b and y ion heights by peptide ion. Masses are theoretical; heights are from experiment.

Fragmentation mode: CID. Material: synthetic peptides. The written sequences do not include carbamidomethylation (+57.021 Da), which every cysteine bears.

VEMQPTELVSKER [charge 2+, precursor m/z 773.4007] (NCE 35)
#1 229.118|4 [b2+]
#2 304.162|3 [y2+]
#3 360.159|3 [b3+]
#4 432.257|2 [y3+]
#5 481.269|2 [y8++]
#6 488.217|4 [b4+]
#7 519.289|14 [y4+]
#8 529.796|16 [y9++]
#9 585.270|27 [b5+]
#10 618.357|9 [y5+]
#11 659.345|37 [y11++]
#12 686.318|5 [b6+]
#13 686.345|5 [b12++]
#14 723.867|5 [y12++]
#15 731.441|12 [y6+]
#16 815.360|2 [b7+]
#17 860.484|4 [y7+]
#18 928.444|3 [b8+]
#19 961.531|8 [y8+]
#20 1027.513|1 [b9+]
#21 1058.584|100 [y9+]
#22 1114.545|1 [b10+]
#23 1186.643|9 [y10+]
#24 1242.640|1 [b11+]
#25 1317.683|4 [y11+]
#26 1371.682|11 [b12+]
#27 1446.726|1 [y12+]

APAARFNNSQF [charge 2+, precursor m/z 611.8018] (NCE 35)
#1 166.086|1 [y1+]
#2 169.097|1 [b2+]
#3 234.140|1 [b5++]
#4 240.134|5 [b3+]
#5 294.145|8 [y2+]
#6 311.171|3 [b4+]
#7 381.177|8 [y3+]
#8 421.717|3 [b8++]
#9 456.720|14 [y7++]
#10 465.233|17 [b9++]
#11 467.272|19 [b5+]
#12 492.238|1 [y8++]
#13 495.220|4 [y4+]
#14 527.757|1 [y9++]
#15 529.262|100 [b10++]
#16 576.283|16 [y10++]
#17 609.263|1 [y5+]
#18 614.341|1 [b6+]
#19 728.384|16 [b7+]
#20 756.331|7 [y6+]
#21 842.427|28 [b8+]
#22 912.432|9 [y7+]
#23 929.459|25 [b9+]
#24 983.469|6 [y8+]
#25 1054.506|8 [y9+]
#26 1057.517|5 [b10+]
#27 1151.559|1 [y10+]

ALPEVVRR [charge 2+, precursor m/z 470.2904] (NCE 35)
#1 175.119|10 [y1+]
#2 185.128|2 [b2+]
#3 265.182|7 [y4++]
#4 282.181|1 [b3+]
#5 329.703|1 [y5++]
#6 331.220|1 [y2+]
#7 378.230|100 [y6++]
#8 383.235|1 [b7++]
#9 411.224|1 [b4+]
#10 430.288|4 [y3+]
#11 434.772|4 [y7++]
#12 510.292|1 [b5+]
#13 529.357|4 [y4+]
#14 609.361|1 [b6+]
#15 658.399|2 [y5+]
#16 755.452|10 [y6+]
#17 765.462|15 [b7+]
#18 868.536|1 [y7+]

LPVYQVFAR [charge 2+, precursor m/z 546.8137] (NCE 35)
#1 175.119|1 [y1+]
#2 211.144|6 [b2+]
#3 246.156|3 [y2+]
#4 310.213|5 [b3+]
#5 392.211|1 [y6++]
#6 393.224|9 [y3+]
#7 441.745|2 [y7++]
#8 473.276|4 [b4+]
#9 490.272|100 [y8++]
#10 492.293|11 [y4+]
#11 601.334|4 [b5+]
#12 620.352|19 [y5+]
#13 700.403|4 [b6+]
#14 783.415|36 [y6+]
#15 847.471|2 [b7+]
#16 882.483|23 [y7+]
#17 918.508|1 [b8+]
#18 979.536|4 [y8+]

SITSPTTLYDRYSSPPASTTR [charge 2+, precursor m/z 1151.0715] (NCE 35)
#1 377.214|3 [y3+]
#2 389.203|2 [b4+]
#3 464.246|7 [y4+]
#4 486.256|1 [b5+]
#5 535.283|3 [y5+]
#6 611.812|100 [y11++]
#7 618.317|1 [b11++]
#8 632.336|6 [y6+]
#9 669.326|13 [y12++]
#10 688.351|1 [b7+]
#11 699.849|1 [b12++]
#12 729.389|67 [y7+]
#13 743.365|1 [b13++]
#14 750.857|2 [y13++]
#15 801.435|4 [b8+]
#16 807.400|7 [y14++]
#17 816.421|18 [y8+]
#18 857.923|10 [y15++]
#19 903.453|23 [y9+]
#20 908.447|2 [y16++]
#21 919.452|1 [b17++]
#22 956.974|24 [y17++]
#23 964.499|2 [b9+]
#24 1013.492|1 [b19++]
#25 1051.013|9 [y19++]
#26 1064.016|1 [b20++]
#27 1066.516|46 [y10+]
#28 1079.526|14 [b10+]
#29 1107.556|11 [y20++]
#30 1222.617|70 [y11+]
#31 1235.627|13 [b11+]
#32 1337.644|1 [y12+]
#33 1398.690|6 [b12+]
#34 1485.722|15 [b13+]
#35 1500.708|2 [y13+]
#36 1572.754|36 [b14+]
#37 1669.807|3 [b15+]
#38 1714.839|1 [y15+]
#39 1766.859|1 [b16+]
#40 1815.887|1 [y16+]
#41 1837.897|5 [b17+]
#42 1912.940|1 [y17+]
#43 1924.929|2 [b18+]

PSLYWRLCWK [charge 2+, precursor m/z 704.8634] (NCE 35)
#1 298.176|20 [b3+]
#2 333.192|30 [y2+]
#3 381.708|3 [y5++]
#4 402.214|3 [b6++]
#5 458.756|3 [b7++]
#6 461.239|12 [b4+]
#7 474.747|4 [y6++]
#8 493.223|27 [y3+]
#9 538.771|11 [b8++]
#10 556.279|20 [y7++]
#11 606.307|29 [y4+]
#12 612.821|92 [y8++]
#13 631.811|21 [b9++]
#14 647.319|41 [b5+]
#15 656.337|100 [y9++]
#16 762.408|38 [y5+]
#17 803.420|32 [b6+]
#18 916.504|39 [b7+]
#19 948.487|95 [y6+]
#20 1076.535|64 [b8+]
#21 1111.551|73 [y7+]
#22 1224.635|19 [y8+]
#23 1262.614|41 [b9+]
#24 1311.667|13 [y9+]

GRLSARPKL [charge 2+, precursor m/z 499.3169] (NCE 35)
#1 207.627|1 [b4++]
#2 214.130|4 [b2+]
#3 243.145|6 [b5++]
#4 257.179|1 [y4++]
#5 260.197|3 [y2+]
#6 321.196|10 [b6++]
#7 327.214|28 [b3+]
#8 336.214|29 [y6++]
#9 357.250|5 [y3+]
#10 392.756|4 [y7++]
#11 414.246|1 [b4+]
#12 433.770|100 [b8++]
#13 513.351|2 [y4+]
#14 584.388|3 [y5+]
#15 641.384|6 [b6+]
#16 671.420|19 [y6+]
#17 738.437|5 [b7+]
#18 784.504|11 [y7+]
#19 866.532|2 [b8+]

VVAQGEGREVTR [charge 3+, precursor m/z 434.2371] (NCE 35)
#1 175.119|1 [y1+]
#2 199.144|8 [b2+]
#3 270.181|1 [b3+]
#4 276.167|1 [y2+]
#5 330.693|1 [y5++]
#6 359.204|1 [y6++]
#7 375.235|1 [y3+]
#8 398.240|1 [b4+]
#9 399.217|1 [b8++]
#10 423.725|1 [y7++]
#11 452.236|5 [y8++]
#12 455.261|1 [b5+]
#13 463.738|1 [b9++]
#14 504.278|1 [y4+]
#15 513.272|1 [b10++]
#16 516.265|4 [y9++]
#17 551.784|100 [y10++]
#18 563.796|1 [b11++]
#19 584.304|1 [b6+]
#20 601.318|7 [y11++]
#21 641.325|1 [b7+]
#22 926.469|1 [b9+]

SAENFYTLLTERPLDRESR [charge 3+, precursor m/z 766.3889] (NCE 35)
#1 262.151|18 [y2+]
#2 274.151|20 [y4++]
#3 288.119|2 [b3+]
#4 331.664|2 [y5++]
#5 388.206|1 [y6++]
#6 391.194|6 [y3+]
#7 402.162|5 [b4+]
#8 436.733|9 [y7++]
#9 514.783|25 [y8++]
#10 547.295|10 [y4+]
#11 549.230|12 [b5+]
#12 579.305|5 [y9++]
#13 629.829|11 [y10++]
#14 662.322|2 [y5+]
#15 686.371|14 [y11++]
#16 712.294|8 [b6+]
#17 742.913|20 [y12++]
#18 775.406|6 [y6+]
#19 793.436|36 [y13++]
#20 813.341|2 [b7+]
#21 872.458|5 [y7+]
#22 874.968|86 [y14++]
#23 875.936|13 [b15++]
#24 926.425|3 [b8+]
#25 948.502|36 [y15++]
#26 953.987|5 [b16++]
#27 1005.524|55 [y16++]
#28 1018.508|100 [b17++]
#29 1028.560|3 [y8+]
#30 1039.510|6 [b9+]
#31 1062.024|24 [b18++]
#32 1105.564|4 [y18++]
#33 1140.557|1 [b10+]
#34 1157.602|1 [y9+]
#35 1258.650|1 [y10+]
#36 1269.600|1 [b11+]
#37 1425.701|2 [b12+]
#38 1484.818|1 [y12+]
#39 1635.838|1 [b14+]
#40 1748.929|1 [y14+]
#41 1750.865|8 [b15+]

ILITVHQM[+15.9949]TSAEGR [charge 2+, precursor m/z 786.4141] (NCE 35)
#1 227.175|2 [b2+]
#2 232.140|4 [y2+]
#3 340.259|4 [b3+]
#4 361.183|7 [y3+]
#5 384.171|1 [y7++]
#6 403.250|1 [b7++]
#7 432.220|10 [y4+]
#8 441.307|9 [b4+]
#9 448.201|4 [y8++]
#10 516.730|30 [y9++]
#11 519.252|11 [y5+]
#12 527.292|1 [b9++]
#13 540.376|8 [b5+]
#14 566.264|8 [y10++]
#15 606.326|2 [b11++]
#16 616.788|44 [y11++]
#17 620.300|16 [y6+]
#18 670.848|4 [b12++]
#19 673.330|46 [y12++]
#20 677.434|25 [b6+]
#21 699.358|6 [b13++]
#22 729.872|11 [y13++]
#23 805.493|11 [b7+]
#24 895.394|39 [y8+]
#25 952.528|12 [b8+]
#26 1032.453|100 [y9+]
#27 1053.576|4 [b9+]
#28 1131.521|23 [y10+]
#29 1140.608|4 [b10+]
#30 1211.645|8 [b11+]
#31 1232.569|26 [y11+]
#32 1340.688|16 [b12+]
#33 1345.653|6 [y12+]
#34 1397.709|4 [b13+]

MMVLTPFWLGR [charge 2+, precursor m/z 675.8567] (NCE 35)
#1 232.140|2 [y2+]
#2 263.088|14 [b2+]
#3 345.224|4 [y3+]
#4 362.157|24 [b3+]
#5 388.216|1 [y6++]
#6 438.740|1 [y7++]
#7 475.241|13 [b4+]
#8 495.282|1 [y8++]
#9 531.304|5 [y4+]
#10 544.816|5 [y9++]
#11 576.288|33 [b5+]
#12 610.336|3 [y10++]
#13 678.372|1 [y5+]
#14 775.425|100 [y6+]
#15 820.410|1 [b7+]
#16 876.473|61 [y7+]
#17 989.557|37 [y8+]
#18 1006.489|2 [b8+]
#19 1088.625|28 [y9+]
#20 1119.573|4 [b9+]
#21 1176.594|1 [b10+]
#22 1219.666|2 [y10+]

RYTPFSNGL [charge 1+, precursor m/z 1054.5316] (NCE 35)
#1 303.166|11 [y3+]
#2 320.172|10 [b2+]
#3 390.198|3 [y4+]
#4 421.219|21 [b3+]
#5 518.272|4 [b4+]
#6 537.267|5 [y5+]
#7 634.320|100 [y6+]
#8 665.341|20 [b5+]
#9 735.367|45 [y7+]
#10 752.373|28 [b6+]
#11 866.416|50 [b7+]
#12 898.430|9 [y8+]
#13 923.437|81 [b8+]

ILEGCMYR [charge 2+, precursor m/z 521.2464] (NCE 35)
#1 175.119|2 [y1+]
#2 227.175|24 [b2+]
#3 315.130|1 [y4++]
#4 338.182|5 [y2+]
#5 343.641|1 [y5++]
#6 356.218|7 [b3+]
#7 408.162|4 [y6++]
#8 413.239|2 [b4+]
#9 464.704|8 [y7++]
#10 469.223|4 [y3+]
#11 573.270|1 [b5+]
#12 629.253|4 [y4+]
#13 686.275|29 [y5+]
#14 704.311|2 [b6+]
#15 815.317|100 [y6+]
#16 867.374|3 [b7+]
#17 928.402|7 [y7+]

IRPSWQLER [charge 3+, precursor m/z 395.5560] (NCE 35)
#1 135.600|1 [b2++]
#2 152.584|1 [y2++]
#3 175.119|5 [y1+]
#4 184.126|1 [b3++]
#5 209.126|6 [y3++]
#6 270.192|18 [b2+]
#7 273.156|12 [y4++]
#8 304.162|19 [y2+]
#9 320.682|49 [b5++]
#10 366.195|3 [y5++]
#11 367.245|2 [b3+]
#12 384.711|100 [b6++]
#13 417.246|95 [y3+]
#14 441.253|19 [b7++]
#15 454.277|6 [b4+]
#16 458.238|26 [y7++]
#17 505.775|4 [b8++]
#18 536.288|3 [y8++]
#19 545.304|27 [y4+]
#20 640.357|13 [b5+]
#21 731.383|1 [y5+]
#22 768.415|4 [b6+]
#23 818.416|1 [y6+]
#24 915.468|1 [y7+]